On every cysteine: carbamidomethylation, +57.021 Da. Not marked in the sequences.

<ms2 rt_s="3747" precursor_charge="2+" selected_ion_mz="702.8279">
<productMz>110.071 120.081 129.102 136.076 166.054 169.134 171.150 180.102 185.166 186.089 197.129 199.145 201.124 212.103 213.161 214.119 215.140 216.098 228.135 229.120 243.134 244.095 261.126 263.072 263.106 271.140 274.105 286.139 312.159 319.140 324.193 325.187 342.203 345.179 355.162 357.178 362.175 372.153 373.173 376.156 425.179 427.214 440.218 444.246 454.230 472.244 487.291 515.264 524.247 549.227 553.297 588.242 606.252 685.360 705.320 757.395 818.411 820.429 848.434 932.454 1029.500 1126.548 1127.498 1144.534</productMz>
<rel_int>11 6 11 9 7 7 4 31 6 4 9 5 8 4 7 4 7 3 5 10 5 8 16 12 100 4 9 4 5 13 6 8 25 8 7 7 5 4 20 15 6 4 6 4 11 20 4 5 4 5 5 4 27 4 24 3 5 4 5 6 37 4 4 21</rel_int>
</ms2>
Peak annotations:
110.071,imm(H)
136.076,imm(Y)
197.129,b2-CH4SO
261.126,b2
319.140,y2
325.187,internal PNI
376.156,b3
425.179,internal GTEH
549.227,y4
588.242,y5-H2O
606.252,y5
705.320,y6
818.411,y7
932.454,y8
1029.500,y9
1127.498,y10-NH3
1144.534,y10
Sequence: IM(+15.99)DPNIVGTEHY (prob. 0.99)
Modified residues: oxidation on M2
Share of listed intensity explained: 33%
Backbone bonds with an ion: 8 of 11
Source protein: ATP synthase subunit beta (atp5f1b, A8WGC6)
Location: 396-407
Taxon: Danio rerio
Precursor neutral mass: 1403.641 Da
Order not shown by the fragments: I1-M2, T9-E10, H11-Y12

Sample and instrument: The biological source of the sample is Danio rerio. Experimental condition: material: gut; genotype: wild type. Protease used: trypsin. The mass spectrometer used was Orbitrap Exploris 480, with HCD as the fragmentation method.